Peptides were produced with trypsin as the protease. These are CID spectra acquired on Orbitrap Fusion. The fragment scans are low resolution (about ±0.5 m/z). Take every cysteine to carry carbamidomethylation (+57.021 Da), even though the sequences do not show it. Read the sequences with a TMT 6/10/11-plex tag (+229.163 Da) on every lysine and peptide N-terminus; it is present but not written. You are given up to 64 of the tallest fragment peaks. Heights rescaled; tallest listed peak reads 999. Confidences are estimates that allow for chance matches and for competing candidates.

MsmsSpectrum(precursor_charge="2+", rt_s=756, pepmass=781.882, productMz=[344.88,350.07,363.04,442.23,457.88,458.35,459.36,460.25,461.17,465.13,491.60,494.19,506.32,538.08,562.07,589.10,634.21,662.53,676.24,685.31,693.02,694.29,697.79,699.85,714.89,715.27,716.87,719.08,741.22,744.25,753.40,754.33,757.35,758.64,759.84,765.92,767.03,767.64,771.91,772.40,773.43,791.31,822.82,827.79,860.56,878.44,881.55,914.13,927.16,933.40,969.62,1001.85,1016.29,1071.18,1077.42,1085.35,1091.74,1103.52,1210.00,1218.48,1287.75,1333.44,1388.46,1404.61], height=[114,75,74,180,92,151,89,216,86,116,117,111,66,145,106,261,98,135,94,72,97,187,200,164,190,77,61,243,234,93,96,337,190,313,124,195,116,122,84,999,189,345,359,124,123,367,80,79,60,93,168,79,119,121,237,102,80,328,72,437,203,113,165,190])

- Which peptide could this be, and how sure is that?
  - DDESDSPQAITR | high

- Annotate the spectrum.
  772.40 y7 | 1218.48 y11 | 878.44 b6 | 791.31 b5 | 1103.52 y10 | 589.10 b3 | 460.25 b2 or y4 | 1287.75 b10 | 773.43 y7 iso1 | 442.23 b2-H2O or y4-H2O | 1388.46 b11 | 1085.35 b8-H2O | 676.24 b4 | 685.31 y6